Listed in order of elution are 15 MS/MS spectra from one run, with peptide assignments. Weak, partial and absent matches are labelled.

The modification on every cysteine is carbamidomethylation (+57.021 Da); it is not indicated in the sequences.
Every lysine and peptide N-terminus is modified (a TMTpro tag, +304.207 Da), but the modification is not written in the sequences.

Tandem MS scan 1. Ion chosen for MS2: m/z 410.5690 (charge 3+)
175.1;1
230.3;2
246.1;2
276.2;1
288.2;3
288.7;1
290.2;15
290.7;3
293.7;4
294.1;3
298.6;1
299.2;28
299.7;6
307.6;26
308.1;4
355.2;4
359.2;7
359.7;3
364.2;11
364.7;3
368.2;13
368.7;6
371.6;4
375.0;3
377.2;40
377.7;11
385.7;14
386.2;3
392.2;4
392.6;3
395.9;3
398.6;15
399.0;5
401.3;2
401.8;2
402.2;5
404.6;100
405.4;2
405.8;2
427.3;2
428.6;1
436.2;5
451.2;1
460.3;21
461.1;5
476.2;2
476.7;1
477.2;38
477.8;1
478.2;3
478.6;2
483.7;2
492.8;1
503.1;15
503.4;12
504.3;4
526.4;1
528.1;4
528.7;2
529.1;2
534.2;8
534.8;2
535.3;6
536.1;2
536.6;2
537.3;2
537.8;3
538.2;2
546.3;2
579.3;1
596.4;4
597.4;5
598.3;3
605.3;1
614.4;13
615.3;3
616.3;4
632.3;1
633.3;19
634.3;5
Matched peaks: y3 (359.2) | y4 (460.3) | y5 (597.4) | y5++ (299.2) | y7++ (377.2) | b2 (477.2) | b3 (534.2) | b4 (633.3) | b5++ (385.7) | y7-H2O++ (368.2) | y5-H2O++ or y8+++ (290.2) | prec-H2O+++ (404.6) | y4 isotope (461.1) | b4 isotope (634.3)
Match: GDGVHTLAR
Assignment confidence: almost certain, 99%

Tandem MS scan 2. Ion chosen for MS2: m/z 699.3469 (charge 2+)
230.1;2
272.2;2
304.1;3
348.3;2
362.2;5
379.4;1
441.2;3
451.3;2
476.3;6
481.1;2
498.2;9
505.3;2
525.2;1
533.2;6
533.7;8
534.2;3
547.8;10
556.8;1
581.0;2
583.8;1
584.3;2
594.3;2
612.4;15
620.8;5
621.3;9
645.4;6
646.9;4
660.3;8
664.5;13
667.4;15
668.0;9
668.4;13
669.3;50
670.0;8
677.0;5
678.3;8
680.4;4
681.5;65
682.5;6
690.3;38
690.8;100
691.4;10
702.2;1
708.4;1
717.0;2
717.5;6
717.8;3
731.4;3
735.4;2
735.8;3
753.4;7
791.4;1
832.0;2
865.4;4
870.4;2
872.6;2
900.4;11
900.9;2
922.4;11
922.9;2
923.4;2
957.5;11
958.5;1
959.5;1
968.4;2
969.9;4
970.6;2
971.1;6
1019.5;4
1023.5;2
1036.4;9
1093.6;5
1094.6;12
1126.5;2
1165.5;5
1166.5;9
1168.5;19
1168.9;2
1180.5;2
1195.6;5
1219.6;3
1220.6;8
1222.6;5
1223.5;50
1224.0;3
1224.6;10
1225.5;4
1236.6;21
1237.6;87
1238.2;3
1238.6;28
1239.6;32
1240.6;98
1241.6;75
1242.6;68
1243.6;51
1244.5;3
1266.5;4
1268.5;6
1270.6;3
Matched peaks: y2 (304.1) | y3 (441.2) | y4 (498.2) | y5 (645.4) | y7 (865.4) | y8 (922.4) | y9 (1036.4) | b1 (362.2) | b2 (476.3) | b3 (533.2) | b5 (753.4) | b6 (900.4) | b7 (957.5) | b8 (1094.6) | b8++ (547.8) | b9 (1223.5) | b9++ (612.4) | y9-NH3 (1019.5) | b4-H2O (678.3) | a3 (505.3) | a9 (1195.6) | prec-H2O++ (690.8) | b7 isotope (958.5)
Match: GNGYGFGHER
Assignment confidence: almost certain, 99%

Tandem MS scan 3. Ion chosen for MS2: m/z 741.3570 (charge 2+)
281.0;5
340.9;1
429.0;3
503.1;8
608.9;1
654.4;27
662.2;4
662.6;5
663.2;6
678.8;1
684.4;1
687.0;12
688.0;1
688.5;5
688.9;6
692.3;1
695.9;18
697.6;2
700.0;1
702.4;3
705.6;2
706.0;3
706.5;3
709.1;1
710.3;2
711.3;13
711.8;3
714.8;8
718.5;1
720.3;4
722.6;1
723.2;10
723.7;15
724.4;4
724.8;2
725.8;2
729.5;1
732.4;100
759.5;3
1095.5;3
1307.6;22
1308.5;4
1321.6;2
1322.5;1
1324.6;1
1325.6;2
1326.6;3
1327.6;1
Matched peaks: b6 (1095.5) | b8 (1307.6) | b8++ (654.4) | prec-H2O++ (732.4) | b8 isotope (1308.5)
Match: ACWCGRPDR
Assignment confidence: more likely than not, 75%
Could also be: other - less likely, 25%

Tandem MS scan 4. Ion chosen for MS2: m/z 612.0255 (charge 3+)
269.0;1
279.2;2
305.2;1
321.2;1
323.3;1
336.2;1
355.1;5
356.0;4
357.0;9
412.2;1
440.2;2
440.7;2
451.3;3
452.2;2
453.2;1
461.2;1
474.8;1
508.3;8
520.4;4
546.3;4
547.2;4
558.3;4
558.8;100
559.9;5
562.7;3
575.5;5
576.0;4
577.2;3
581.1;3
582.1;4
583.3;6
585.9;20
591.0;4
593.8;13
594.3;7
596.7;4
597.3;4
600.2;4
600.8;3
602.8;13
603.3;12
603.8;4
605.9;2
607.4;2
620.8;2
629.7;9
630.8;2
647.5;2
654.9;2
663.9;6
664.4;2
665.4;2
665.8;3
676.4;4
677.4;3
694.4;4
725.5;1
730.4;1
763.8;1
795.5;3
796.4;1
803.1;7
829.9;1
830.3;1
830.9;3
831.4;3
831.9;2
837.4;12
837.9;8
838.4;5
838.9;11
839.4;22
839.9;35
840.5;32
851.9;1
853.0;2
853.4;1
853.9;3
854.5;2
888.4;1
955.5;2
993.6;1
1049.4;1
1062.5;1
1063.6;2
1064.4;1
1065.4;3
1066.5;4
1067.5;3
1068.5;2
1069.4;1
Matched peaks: y1 (451.3) | y2 (508.3) | y4 (694.4) | y5 (795.5) | y6 (955.5) | b6++ (520.4) | b9++ (663.9) | y4-H2O (676.4) | y5 isotope (796.4)
Match: RLPAHCTSVGK
Assignment confidence: highly likely, 90%

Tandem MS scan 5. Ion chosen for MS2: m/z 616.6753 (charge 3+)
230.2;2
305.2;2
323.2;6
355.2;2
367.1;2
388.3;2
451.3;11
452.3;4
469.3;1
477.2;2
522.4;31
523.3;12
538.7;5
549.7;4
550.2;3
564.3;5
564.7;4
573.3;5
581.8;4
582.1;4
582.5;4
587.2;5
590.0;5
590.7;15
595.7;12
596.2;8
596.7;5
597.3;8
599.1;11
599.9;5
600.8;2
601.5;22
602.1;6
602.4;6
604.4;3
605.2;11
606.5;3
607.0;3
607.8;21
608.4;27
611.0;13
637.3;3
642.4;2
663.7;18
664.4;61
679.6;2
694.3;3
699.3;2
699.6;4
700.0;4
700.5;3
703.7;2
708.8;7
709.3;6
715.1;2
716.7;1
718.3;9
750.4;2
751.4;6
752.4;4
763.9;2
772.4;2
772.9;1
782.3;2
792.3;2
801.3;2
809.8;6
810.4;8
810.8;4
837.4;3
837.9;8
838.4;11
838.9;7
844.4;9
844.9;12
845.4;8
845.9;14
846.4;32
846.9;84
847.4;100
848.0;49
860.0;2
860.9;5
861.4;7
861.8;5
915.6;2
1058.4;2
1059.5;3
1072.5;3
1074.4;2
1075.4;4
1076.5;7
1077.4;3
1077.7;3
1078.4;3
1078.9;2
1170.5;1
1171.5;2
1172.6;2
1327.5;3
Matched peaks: y1 (451.3) | y2 (522.4) | y3 (637.3) | y4 (694.3) | y5 (751.4) | b2 (608.4) | b9++ (606.5) | b10++ (663.7) | b9-H2O++ (597.3) | prec-H2O+++ (611.0) | y2 isotope (523.3) | y5 isotope (752.4)
Match: FRESATTGGDAK
Assignment confidence: highly likely, 90%

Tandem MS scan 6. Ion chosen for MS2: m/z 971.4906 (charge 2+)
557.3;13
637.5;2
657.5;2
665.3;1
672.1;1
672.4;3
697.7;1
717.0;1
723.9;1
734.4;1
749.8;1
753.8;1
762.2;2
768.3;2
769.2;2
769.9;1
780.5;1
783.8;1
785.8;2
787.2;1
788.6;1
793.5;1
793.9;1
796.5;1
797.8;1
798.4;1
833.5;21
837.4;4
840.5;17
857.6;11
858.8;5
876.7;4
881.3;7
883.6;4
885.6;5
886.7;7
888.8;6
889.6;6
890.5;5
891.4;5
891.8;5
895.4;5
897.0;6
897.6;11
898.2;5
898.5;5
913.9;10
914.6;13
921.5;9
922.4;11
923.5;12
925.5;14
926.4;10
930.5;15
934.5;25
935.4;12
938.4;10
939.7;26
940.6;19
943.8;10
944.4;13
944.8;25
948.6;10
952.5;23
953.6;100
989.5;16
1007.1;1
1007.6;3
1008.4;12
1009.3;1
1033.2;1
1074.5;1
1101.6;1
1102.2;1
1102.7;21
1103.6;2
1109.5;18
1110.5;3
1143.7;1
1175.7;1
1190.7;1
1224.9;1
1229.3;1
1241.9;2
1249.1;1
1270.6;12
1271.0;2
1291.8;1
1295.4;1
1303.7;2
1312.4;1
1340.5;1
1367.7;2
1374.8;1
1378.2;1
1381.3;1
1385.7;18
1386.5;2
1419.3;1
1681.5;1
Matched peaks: y6 (557.3) | y7 (672.4) | y9 (840.5) | y11 (1008.4) | y12 (1109.5) | b5 (833.5) | b6 (934.5) | b8 (1102.7) | b10 (1270.6) | b11 (1385.7) | b11-H2O (1367.7) | b6 isotope (935.4) | y11 isotope (1009.3) | b8 isotope (1103.6) | y12 isotope (1110.5) | b11 isotope (1386.5)
Match: AQETVTPAPADPPDTAG
Assignment confidence: highly likely, 90%

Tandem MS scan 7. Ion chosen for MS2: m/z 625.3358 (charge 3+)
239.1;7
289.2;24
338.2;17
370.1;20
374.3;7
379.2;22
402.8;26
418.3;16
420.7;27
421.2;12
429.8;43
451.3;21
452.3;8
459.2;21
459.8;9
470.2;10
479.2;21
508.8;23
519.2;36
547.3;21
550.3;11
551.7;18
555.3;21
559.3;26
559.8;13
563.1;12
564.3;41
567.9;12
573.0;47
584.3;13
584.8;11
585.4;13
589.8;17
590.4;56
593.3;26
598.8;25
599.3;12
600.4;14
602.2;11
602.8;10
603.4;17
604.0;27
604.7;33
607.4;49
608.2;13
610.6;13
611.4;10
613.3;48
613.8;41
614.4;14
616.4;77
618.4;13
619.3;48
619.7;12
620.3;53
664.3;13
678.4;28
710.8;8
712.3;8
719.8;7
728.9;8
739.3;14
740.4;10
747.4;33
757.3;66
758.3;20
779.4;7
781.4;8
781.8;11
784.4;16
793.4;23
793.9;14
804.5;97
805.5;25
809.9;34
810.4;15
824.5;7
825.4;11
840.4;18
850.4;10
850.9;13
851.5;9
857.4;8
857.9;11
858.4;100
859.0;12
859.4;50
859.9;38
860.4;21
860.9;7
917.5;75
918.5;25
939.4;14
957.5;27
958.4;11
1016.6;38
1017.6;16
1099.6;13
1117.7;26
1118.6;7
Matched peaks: y3 (289.2) | y5 (519.2) | y6 (620.3) | y7 (757.3) | y7++ (379.2) | y8 (858.4) | y8++ (429.8) | y9 (957.5) | y9++ (479.2) | y11++ (564.3) | y13++ (664.3) | b2 (547.3) | b3 (618.4) | b4 (747.4) | b4++ (374.3) | b5 (804.5) | b6 (917.5) | b7 (1016.6) | b7++ (508.8) | b8 (1117.7) | b8++ (559.3) | b10++ (678.4) | b12++ (793.4) | b14++ (850.4) | y6-H2O (602.2) | b8-H2O (1099.6) | a3 (590.4) | b1 or y4 (418.3) | y14++ or b11++ (728.9) | prec-H2O+++ (619.3) | y7 isotope (758.3) | b5 isotope (805.5) | b6 isotope (918.5) | y9 isotope (958.4) | b7 isotope (1017.6) | b8 isotope (1118.6)
Match: LEAEGLVTHTTEGGR
Assignment confidence: almost certain, 99%

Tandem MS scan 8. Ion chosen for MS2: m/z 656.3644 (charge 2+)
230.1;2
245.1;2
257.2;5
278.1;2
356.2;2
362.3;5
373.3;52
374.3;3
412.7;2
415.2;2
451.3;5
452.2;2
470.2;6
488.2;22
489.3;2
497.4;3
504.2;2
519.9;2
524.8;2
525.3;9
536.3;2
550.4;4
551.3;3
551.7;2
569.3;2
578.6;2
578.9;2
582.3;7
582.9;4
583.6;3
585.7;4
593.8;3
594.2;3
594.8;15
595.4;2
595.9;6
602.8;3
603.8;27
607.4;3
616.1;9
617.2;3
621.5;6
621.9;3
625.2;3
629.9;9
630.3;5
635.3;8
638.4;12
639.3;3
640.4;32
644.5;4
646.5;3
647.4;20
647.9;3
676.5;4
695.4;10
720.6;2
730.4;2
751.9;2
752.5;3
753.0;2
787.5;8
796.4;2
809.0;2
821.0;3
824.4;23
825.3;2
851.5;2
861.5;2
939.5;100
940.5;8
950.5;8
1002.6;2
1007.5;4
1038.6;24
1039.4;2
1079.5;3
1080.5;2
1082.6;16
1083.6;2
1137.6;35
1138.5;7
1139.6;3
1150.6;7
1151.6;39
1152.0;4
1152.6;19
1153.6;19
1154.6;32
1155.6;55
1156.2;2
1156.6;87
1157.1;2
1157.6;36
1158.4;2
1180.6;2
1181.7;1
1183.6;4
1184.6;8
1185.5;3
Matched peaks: y3 (373.3) | y4 (488.2) | y6 (730.4) | y7 (787.5) | y8 (950.5) | b1 (362.3) | b2 (525.3) | b3 (582.3) | b4 (695.4) | b5 (824.4) | b6 (939.5) | b7 (1038.6) | b8 (1137.6) | y2-NH3 (257.2) | y4-H2O (470.2) | a2 (497.4) | prec-H2O++ (647.4) | y3 isotope (374.3) | y4 isotope (489.3) | b5 isotope (825.3) | b6 isotope (940.5) | b7 isotope (1039.4) | b8 isotope (1138.5)
Match: GYGLEDVVR
Assignment confidence: almost certain, 99%

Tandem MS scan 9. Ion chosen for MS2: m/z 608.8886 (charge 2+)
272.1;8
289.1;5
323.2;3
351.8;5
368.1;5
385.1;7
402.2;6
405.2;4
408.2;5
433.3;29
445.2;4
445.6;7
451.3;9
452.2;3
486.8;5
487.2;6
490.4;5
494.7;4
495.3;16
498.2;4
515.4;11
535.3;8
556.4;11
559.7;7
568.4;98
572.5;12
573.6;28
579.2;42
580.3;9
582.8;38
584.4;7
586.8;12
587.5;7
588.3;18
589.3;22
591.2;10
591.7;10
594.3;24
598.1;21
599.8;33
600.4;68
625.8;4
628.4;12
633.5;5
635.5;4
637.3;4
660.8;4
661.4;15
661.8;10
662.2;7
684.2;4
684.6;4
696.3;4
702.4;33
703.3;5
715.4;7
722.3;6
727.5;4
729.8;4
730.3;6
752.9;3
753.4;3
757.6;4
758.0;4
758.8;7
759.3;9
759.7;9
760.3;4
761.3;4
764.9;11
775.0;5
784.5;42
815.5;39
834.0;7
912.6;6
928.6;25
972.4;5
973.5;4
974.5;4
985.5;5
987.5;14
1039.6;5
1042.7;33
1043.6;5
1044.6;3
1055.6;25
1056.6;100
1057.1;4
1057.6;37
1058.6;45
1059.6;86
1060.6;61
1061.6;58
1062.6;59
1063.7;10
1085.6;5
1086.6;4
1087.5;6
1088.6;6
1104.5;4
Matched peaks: y2 (289.1) | y3 (402.2) | y4 (515.4) | y5 (628.4) | y6 (727.5) | y7 (784.5) | b1 (433.3) | b2 (490.4) | b3 (589.3) | b4 (702.4) | b5 (815.5) | b6 (928.6) | b7 (1042.7) | y2-NH3 (272.1) | b3-NH3 (572.5) | a1 (405.2) | prec-H2O++ (599.8) | b4 isotope (703.3) | b7 isotope (1043.6)
Match: QGVLLLNR
Assignment confidence: almost certain, 99%

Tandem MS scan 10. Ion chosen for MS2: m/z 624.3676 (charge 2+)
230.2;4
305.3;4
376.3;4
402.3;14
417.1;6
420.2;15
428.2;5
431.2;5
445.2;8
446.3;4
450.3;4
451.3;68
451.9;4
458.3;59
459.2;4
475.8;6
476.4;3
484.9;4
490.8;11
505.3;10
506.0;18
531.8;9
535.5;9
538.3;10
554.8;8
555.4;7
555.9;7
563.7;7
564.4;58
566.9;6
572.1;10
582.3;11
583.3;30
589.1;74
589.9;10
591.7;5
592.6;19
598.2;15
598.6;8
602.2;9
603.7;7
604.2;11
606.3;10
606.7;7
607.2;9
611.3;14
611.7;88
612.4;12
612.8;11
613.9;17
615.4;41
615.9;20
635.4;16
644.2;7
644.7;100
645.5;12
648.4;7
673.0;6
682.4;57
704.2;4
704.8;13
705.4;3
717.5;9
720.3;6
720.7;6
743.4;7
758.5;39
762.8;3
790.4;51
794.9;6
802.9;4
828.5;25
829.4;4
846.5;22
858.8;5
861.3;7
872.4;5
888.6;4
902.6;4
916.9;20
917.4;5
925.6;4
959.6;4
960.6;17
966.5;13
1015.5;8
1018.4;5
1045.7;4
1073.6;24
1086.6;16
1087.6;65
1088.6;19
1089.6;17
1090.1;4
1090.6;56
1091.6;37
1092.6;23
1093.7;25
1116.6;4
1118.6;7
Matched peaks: y4 (458.3) | y7 (743.4) | y8 (872.4) | b1 (376.3) | b2 (505.3) | b5 (790.4) | b6 (861.3) | b7 (960.6) | b8 (1073.6) | y5-H2O (555.4) | prec-H2O++ (615.4) | y4 isotope (459.2)
Match: AEGIDAVLR
Assignment confidence: highly likely, 90%

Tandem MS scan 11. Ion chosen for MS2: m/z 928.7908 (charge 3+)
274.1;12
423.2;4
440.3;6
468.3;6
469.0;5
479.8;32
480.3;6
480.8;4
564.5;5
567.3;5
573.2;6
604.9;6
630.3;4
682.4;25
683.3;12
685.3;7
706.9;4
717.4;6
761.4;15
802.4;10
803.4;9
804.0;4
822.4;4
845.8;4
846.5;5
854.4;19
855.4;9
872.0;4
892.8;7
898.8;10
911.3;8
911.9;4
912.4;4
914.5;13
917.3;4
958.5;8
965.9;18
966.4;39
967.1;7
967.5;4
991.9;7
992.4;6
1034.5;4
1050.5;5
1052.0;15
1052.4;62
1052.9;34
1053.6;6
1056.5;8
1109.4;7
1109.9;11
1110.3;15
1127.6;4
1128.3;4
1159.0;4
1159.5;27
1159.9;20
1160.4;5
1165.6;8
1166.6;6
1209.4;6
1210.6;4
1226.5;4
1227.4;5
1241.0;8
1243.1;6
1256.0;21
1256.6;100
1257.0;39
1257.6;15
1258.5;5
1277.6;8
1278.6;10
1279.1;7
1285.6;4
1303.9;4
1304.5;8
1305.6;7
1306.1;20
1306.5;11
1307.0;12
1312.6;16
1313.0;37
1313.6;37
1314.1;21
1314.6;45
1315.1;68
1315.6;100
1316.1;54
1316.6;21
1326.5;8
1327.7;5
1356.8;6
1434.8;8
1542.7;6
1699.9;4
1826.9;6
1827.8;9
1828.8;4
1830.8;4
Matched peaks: y2 (274.1) | y7 (802.4) | y8 (958.5) | y8++ (479.8) | y17++ (966.4) | y19++ (1052.4) | y20++ (1109.9) | y21++ (1159.5) | b1 (468.3) | b2 (567.3) | b3 (682.4) | b5 (854.4) | b9 (1226.5) | b14 (1826.9) | b15++ (991.9) | b20++ (1256.6) | b21++ (1306.1) | y9-NH3 (1056.5) | a1 (440.3) | b3 isotope (683.3) | b5 isotope (855.4)
Match: YVDGDTATVWVEADRPCAAEVR
Assignment confidence: almost certain, 99%

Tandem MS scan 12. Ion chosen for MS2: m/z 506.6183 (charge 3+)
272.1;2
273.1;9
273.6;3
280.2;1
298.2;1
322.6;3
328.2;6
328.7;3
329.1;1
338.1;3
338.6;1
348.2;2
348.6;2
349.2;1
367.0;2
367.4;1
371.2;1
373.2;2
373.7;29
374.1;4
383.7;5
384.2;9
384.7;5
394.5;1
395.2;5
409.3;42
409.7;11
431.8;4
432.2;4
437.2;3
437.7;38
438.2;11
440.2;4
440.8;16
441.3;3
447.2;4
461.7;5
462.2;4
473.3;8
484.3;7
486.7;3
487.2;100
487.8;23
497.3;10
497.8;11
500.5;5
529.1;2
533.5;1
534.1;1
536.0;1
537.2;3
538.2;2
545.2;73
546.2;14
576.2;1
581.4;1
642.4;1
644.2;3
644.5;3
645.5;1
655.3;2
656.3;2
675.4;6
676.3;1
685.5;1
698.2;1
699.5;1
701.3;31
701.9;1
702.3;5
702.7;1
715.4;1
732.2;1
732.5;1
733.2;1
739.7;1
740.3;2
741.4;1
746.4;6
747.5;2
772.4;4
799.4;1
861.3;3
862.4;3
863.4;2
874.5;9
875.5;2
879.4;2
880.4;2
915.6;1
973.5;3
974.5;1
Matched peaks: y4 (545.2) | y4++ (273.1) | y6 (701.3) | y7 (772.4) | b4 (675.4) | b5 (746.4) | b5++ (373.7) | b6++ (409.3) | b7 (874.5) | b7++ (437.7) | b8 (973.5) | b8++ (487.2) | b2-H2O (473.3) | y4 isotope (546.2) | b4 isotope (676.3) | b5 isotope (747.5) | b7 isotope (875.5) | b8 isotope (974.5)
Match: EGLAAAGVPWSR
Assignment confidence: highly likely, 90%

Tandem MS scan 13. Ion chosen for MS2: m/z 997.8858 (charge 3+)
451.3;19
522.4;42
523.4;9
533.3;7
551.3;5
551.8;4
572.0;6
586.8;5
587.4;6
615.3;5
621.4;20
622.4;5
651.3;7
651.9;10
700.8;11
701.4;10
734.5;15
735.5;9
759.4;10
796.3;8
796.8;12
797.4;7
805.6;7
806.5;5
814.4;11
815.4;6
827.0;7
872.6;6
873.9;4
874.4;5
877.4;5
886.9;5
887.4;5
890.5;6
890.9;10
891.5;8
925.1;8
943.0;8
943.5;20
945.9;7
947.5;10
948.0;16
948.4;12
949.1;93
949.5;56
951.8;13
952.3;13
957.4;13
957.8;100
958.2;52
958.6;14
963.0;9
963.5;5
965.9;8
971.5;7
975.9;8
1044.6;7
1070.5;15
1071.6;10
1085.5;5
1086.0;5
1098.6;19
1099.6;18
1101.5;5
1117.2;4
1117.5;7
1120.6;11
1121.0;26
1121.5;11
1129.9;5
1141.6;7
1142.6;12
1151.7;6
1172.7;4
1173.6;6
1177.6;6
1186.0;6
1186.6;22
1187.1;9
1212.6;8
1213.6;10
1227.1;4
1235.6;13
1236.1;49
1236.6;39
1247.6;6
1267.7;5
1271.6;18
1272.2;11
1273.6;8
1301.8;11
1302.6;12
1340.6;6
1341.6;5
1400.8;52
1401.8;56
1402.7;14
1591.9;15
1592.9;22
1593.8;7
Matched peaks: y1 (451.3) | y2 (522.4) | y3 (621.4) | y4 (734.5) | y5 (805.6) | y9 (1151.7) | y13 (1591.9) | y13++ (796.8) | b2 (533.3) | b4 (701.4) | b5 (814.4) | b7 (1044.6) | b8 (1101.5) | b9 (1172.7) | b10 (1301.8) | b11 (1400.8) | b16++ (949.5) | b21++ (1186.6) | b22++ (1236.1) | b23++ (1271.6) | b20-H2O++ (1120.6) | y2 isotope (523.4) | y3 isotope (622.4) | y4 isotope (735.5) | b5 isotope (815.4) | b11 isotope (1401.8)
Match: VEPALTEGAEVPDLDGSTTALVAK
Assignment confidence: highly likely, 90%

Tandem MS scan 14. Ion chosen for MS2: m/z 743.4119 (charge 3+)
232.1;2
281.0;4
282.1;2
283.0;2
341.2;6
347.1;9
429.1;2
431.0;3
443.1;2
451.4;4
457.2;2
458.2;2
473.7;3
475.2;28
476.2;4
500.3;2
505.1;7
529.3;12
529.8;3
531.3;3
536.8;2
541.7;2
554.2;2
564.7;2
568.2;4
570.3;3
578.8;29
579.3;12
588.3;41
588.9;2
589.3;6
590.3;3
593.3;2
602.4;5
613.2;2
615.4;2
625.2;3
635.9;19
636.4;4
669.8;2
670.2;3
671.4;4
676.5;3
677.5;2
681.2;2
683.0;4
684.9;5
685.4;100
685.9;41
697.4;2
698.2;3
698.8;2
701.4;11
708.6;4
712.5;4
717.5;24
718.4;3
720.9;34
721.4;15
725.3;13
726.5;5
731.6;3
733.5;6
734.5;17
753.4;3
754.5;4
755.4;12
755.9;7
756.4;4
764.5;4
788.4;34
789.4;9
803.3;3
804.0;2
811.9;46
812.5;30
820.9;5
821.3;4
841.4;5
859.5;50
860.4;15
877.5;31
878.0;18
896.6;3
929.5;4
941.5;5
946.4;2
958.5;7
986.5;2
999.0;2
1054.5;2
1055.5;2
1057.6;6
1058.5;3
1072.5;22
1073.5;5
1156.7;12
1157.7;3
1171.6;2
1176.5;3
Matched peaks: y2 (232.1) | y3 (347.1) | y4 (475.2) | y5 (588.3) | y6 (701.4) | y7 (788.4) | y8 (859.5) | y9 (958.5) | y10 (1072.5) | y10++ (536.8) | y11 (1171.6) | b3 (602.4) | b4 (717.5) | b6 (929.5) | b7 (1057.6) | b7++ (529.3) | b8 (1156.7) | b8++ (578.8) | b9++ (635.9) | b10++ (685.4) | b11++ (720.9) | b12++ (764.5) | b14++ (877.5) | b16++ (999.0) | y4-NH3 (458.2) | y8-H2O (841.4) | b12-H2O++ (755.4) | b13-H2O++ (811.9) | y4 isotope (476.2) | b4 isotope (718.4) | y7 isotope (789.4) | y8 isotope (860.4) | b7 isotope (1058.5) | y10 isotope (1073.5) | b8 isotope (1157.7)
Match: LLADPDQVNVASLLQDGR
Assignment confidence: almost certain, 99%

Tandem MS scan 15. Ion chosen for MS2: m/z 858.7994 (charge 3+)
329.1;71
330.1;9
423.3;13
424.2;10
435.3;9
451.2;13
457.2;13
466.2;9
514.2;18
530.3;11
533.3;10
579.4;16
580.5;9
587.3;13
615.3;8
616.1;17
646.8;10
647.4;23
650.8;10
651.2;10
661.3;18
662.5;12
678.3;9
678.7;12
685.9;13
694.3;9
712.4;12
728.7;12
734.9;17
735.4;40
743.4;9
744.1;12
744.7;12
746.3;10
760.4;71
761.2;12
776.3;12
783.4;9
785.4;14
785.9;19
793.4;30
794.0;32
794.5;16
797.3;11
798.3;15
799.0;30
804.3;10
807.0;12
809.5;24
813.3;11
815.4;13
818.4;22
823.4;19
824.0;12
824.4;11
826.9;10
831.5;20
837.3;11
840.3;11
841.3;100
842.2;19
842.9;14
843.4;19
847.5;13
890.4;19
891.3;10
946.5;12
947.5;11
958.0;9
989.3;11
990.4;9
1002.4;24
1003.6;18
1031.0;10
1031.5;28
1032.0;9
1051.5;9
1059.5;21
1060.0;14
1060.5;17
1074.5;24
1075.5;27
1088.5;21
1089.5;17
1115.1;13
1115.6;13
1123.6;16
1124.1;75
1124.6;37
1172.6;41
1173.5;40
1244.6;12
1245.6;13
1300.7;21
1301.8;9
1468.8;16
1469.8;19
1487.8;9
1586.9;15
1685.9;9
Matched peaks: y3 (329.1) | y4 (457.2) | y5 (514.2) | y6 (661.3) | y7 (776.3) | y8 (890.4) | y9 (989.3) | y10 (1088.5) | b5 (818.4) | b7 (1002.4) | b8 (1059.5) | b9 (1172.6) | b10++ (615.3) | b11 (1300.7) | b11++ (650.8) | b12++ (694.3) | b13++ (744.1) | b14++ (793.4) | b15++ (843.4) | b18++ (1031.0) | b19++ (1060.0) | b20++ (1124.1) | b13-H2O (1468.8) | b13-H2O++ (734.9) | y8 isotope (891.3) | y9 isotope (990.4) | b7 isotope (1003.6) | y10 isotope (1089.5) | b11 isotope (1301.8)
Match: AEALELAGLGASVVVNDFGQPGR
Assignment confidence: highly likely, 90%

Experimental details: The sample material stems from Streptomyces formicae. Sample details: material: whole-cell biomass; medium: SFM agar; time: 5 days growth. Protein digestion was performed with trypsin. Run on Orbitrap Eclipse, fragmented with CID. Fragments were measured at unit resolution, so match them within 0.5 m/z.